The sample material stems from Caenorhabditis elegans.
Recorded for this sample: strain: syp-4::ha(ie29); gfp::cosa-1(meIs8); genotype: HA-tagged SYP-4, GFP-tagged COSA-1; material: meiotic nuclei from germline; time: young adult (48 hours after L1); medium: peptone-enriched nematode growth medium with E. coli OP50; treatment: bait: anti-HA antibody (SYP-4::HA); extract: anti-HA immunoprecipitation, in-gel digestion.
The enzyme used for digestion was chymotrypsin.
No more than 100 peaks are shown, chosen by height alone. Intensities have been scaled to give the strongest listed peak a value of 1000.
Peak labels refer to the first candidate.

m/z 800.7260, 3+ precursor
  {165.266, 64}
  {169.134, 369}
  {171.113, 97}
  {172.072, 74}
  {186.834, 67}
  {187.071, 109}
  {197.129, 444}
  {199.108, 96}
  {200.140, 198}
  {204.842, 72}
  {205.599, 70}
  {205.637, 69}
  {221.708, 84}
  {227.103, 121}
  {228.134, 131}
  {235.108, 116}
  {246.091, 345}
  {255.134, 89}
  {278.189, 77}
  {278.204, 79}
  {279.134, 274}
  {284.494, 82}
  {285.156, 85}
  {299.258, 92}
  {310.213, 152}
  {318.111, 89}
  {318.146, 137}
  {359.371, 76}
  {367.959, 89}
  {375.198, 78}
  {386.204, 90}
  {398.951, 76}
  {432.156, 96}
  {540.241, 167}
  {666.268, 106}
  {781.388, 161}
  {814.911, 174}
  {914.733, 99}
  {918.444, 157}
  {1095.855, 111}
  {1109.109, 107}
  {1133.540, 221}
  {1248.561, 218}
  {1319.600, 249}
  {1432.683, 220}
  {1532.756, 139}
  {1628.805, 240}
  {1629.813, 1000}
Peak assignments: 540.24 is y4, 781.39 is y6, 918.44 is y7, 1133.54 is y9, 1248.56 is y10, 1319.60 is y11, 1432.68 is y12, 1628.81 is y14, 814.91 is y14^2, 228.13 is b3, 285.16 is b4, 200.14 is a3, 310.21 is int(IPV), 318.11 is int(GEM), 432.16 is int(GEMN)
Top candidate: GGLGEMNIPVLADTNHQISRDY [90%]
Monoisotopic mass: 2399.1540 Da
Mass error: +0.9 ppm
Backbone bonds with an ion: 10 of 21
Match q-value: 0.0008
Protein: Peroxiredoxin prdx-2 (prdx-2, A0A0K3AUJ9)
Location: 98-119
Species: Caenorhabditis elegans
Order not shown by the fragments: G1-L3, E5-I8, P9-V10, T14-N15, Q17-I18, S19-Y22